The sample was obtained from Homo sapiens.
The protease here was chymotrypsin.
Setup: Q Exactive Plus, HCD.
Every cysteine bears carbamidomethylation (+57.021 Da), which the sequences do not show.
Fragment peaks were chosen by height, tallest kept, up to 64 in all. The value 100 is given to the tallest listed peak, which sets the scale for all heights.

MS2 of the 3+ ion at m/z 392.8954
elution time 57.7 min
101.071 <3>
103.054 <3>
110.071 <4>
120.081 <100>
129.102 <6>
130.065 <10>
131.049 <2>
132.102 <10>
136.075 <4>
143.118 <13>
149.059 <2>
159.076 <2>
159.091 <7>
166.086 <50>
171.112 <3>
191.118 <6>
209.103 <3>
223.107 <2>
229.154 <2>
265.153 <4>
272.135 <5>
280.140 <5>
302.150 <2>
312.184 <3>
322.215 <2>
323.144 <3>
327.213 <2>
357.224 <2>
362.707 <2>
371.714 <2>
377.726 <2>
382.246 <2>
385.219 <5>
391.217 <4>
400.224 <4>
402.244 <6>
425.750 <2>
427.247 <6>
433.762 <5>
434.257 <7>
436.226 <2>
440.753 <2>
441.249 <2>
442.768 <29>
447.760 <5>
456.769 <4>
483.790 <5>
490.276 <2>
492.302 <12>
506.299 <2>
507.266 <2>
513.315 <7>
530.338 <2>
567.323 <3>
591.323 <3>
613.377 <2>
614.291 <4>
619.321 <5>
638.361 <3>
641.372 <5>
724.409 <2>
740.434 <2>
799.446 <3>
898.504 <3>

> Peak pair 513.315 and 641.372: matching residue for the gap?
A difference of 128.057 is observed; it matches glutamine (Q), residue mass 128.059.

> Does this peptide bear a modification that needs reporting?
None.

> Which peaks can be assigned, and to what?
{"imm Q": 101.071, "imm F": 120.081, "int. GI-CO": 143.118, "int. TG": 159.076, "y1": 166.086, "int. GI": 171.112, "y2": 265.153, "b2": 272.135, "b5-H2O 2+": 312.184, "a3": 357.224, "b6-H2O 2+": 362.707, "b6 2+": 371.714, "b3": 385.219, "b7-H2O 2+": 391.217, "b7 2+": 400.224, "b8-H2O 2+": 447.760, "b8 2+": 456.769, "b9 2+": 506.299, "b4": 513.315, "a5": 613.377, "b5": 641.372, "b6-H2O": 724.409, "b7": 799.446}

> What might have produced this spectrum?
{"RDIKQTGIVF": 0.99}

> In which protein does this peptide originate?
Reticulon-1 (RTN1, Q16799), residues 596 to 605.